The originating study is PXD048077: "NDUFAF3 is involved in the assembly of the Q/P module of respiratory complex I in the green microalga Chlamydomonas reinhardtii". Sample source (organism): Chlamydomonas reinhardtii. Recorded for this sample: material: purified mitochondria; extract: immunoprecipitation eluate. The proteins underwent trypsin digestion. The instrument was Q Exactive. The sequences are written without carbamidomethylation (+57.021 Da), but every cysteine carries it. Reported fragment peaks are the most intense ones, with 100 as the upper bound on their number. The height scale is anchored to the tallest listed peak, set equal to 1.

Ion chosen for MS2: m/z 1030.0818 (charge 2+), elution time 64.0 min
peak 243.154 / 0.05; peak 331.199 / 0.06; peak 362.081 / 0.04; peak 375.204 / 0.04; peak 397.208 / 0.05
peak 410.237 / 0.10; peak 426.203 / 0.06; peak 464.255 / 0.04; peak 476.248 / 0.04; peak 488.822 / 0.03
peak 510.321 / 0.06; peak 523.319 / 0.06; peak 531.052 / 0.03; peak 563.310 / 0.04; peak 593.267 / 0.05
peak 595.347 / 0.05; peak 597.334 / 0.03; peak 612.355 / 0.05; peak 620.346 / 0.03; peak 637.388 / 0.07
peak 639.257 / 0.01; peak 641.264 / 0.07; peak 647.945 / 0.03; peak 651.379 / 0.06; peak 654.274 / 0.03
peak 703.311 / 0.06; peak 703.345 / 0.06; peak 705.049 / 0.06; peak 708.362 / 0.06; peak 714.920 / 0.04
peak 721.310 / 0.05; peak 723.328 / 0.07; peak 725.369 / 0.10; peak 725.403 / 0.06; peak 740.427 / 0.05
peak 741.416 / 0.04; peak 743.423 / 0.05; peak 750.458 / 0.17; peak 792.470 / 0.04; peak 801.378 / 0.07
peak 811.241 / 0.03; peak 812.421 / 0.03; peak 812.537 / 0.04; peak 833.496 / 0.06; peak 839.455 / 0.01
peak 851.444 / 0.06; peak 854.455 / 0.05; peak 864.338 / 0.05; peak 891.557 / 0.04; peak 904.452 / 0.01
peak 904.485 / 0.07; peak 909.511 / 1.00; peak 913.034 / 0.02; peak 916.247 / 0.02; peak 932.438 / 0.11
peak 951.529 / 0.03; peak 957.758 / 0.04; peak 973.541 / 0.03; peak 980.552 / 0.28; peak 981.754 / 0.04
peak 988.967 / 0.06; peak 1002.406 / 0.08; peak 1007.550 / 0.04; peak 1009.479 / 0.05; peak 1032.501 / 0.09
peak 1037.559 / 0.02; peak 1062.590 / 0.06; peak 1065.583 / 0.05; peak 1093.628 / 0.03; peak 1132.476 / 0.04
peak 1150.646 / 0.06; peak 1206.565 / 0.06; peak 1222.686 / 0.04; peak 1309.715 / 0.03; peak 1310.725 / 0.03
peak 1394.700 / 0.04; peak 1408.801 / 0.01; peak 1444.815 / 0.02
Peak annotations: 375.204 -> y3 +AER, 741.416 -> y7, 909.511 -> y9 +PA, 980.552 -> y10 +A, 1093.628 -> y11 +L, 1222.686 -> y12 +E, 1309.715 -> y13 +S, 1408.801 -> y14 +V, 973.541 -> y19^2, 410.237 -> b4, 523.319 -> b5 +L, 651.379 -> b6 +Q, 750.458 -> b7 +V, 1150.646 -> b11, 1062.590 -> b10-NH3, 1310.725 -> y13 isotope
Top hit: LQPALQVSELAPAPAVVAER (near certain, 99%)
Monoisotopic mass: 2058.1473 Da
Mass error: +0.8 ppm
Matched intensity: 41%
Cleavages seen: 11 of 19
Observed mass: 2058.149 Da
Order taken from the database: Q2-A4, P12-A13, P14-V17, A18-R20